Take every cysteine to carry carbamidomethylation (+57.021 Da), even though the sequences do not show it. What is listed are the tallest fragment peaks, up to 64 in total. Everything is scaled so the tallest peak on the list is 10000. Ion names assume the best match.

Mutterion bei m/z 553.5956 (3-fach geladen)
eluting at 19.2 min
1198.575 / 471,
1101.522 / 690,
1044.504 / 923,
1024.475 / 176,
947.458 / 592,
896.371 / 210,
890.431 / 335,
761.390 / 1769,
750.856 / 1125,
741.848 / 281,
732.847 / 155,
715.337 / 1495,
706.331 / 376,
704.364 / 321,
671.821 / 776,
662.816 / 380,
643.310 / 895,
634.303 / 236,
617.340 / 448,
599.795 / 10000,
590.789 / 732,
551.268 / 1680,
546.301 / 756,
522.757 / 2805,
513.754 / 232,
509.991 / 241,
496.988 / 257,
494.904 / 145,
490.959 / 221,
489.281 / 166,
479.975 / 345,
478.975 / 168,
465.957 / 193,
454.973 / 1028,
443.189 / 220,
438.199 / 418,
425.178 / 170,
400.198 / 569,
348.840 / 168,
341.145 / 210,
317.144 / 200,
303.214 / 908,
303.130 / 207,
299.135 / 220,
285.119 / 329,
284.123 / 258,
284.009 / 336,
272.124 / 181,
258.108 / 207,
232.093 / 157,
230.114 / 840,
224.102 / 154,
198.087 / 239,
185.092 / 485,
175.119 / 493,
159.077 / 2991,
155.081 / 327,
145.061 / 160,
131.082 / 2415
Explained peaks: 131.08 (a2), 145.06 (internal-SG), 155.08 (internal-PG), 159.08 (b2), 175.12 (y1), 185.09 (internal-SP), 230.11 (b3), 232.09 (internal-SGS), 284.12 (internal-PGE), 299.14 (b4-H2O), 303.13 (internal-ASGS), 303.21 (y2), 317.14 (b4), 341.15 (internal-GPGE), 438.20 (internal-PGPGE), 443.19 (b6-H2O), 489.28 (y4), 513.75 (y11-H2O 2+), 522.76 (y11 2+), 546.30 (y5), 551.27 (y12 2+), 590.79 (y13-H2O 2+), 599.80 (y13 2+), 617.34 (y6), 634.30 (y14-H2O 2+), 643.31 (y14 2+), 662.82 (y15-H2O 2+), 671.82 (y15 2+), 704.36 (y7), 706.33 (y16-H2O 2+), 715.34 (y16 2+), 741.85 (y17-H2O 2+), 750.86 (y17 2+), 761.39 (y8), 890.43 (y9), 947.46 (y10), 1044.50 (y11), 1101.52 (y12), 1198.58 (y13)
ID: SAASGSPGPGEGSAGGEKR
Confidence: confident, 99%
Bond coverage: 16 of 18
Precursor neutral mass: 1657.765 Da
Stretches of unproven order: S1-A2, G16-E17

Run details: The sample was obtained from Homo sapiens. Fragmentation type: HCD.